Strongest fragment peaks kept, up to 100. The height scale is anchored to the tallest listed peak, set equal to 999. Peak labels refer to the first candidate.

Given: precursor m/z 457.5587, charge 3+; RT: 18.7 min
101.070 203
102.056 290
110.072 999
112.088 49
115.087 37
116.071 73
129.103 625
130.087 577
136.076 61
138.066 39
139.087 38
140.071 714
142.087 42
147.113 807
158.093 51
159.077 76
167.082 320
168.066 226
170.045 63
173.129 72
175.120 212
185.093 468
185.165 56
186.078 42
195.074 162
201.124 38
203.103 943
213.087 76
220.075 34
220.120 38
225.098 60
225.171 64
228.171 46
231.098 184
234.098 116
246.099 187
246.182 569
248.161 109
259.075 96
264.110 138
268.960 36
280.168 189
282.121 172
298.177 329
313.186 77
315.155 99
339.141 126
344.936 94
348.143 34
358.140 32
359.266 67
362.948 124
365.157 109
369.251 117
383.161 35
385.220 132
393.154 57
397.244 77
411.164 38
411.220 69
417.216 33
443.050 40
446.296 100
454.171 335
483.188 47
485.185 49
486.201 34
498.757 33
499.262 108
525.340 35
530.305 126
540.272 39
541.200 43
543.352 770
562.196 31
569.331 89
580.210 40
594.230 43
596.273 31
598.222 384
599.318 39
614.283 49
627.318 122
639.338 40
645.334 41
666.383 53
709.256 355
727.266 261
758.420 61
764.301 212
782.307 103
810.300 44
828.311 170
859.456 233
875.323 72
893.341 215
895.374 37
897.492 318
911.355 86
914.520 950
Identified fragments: 102.06 is imm E | 110.07 is imm H | 129.10 is y1-18 | 130.09 is y1-17 | 147.11 is y1 | 203.10 is a2 | 213.09 is b2-18 | 228.17 is y2-18 | 231.10 is b2 | 246.18 is y2 | 264.11 is internal GSH-18 | 280.17 is internal PSI-18 | 282.12 is internal GSH | 298.18 is internal PSI | 339.14 is internal GSHG | 348.14 is b8-18(2+) | 359.27 is y3 | 397.24 is internal PSIV | 411.16 is internal EGSH | 446.30 is y4 | 498.76 is y10(2+) | 525.34 is y5-18 | 543.35 is y5 | 810.30 is b9-18 | 828.31 is b9 | 859.46 is y9
Candidate peptides:
1) TEGSHGGSDPSIVK (confidence 99%)
Molecular formula: C56H91N17O23; Calculated monoisotopic mass: 1369.6474 Da; Share of listed intensity explained: 45%; Bond coverage: 8 of 13; Neutral mass: 1369.654 Da
Probable co-eluting peptide: RIDNQLR (2+), giving 175.12 is y1 | 385.22 is b3 | 499.26 is b4 | 530.31 is y4 | 645.33 is y5 | 758.42 is y6

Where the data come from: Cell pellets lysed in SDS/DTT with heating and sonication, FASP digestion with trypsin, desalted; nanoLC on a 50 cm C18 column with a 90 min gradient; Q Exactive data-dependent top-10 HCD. The proteins had been digested by trypsin. The peptides were measured on Q Exactive.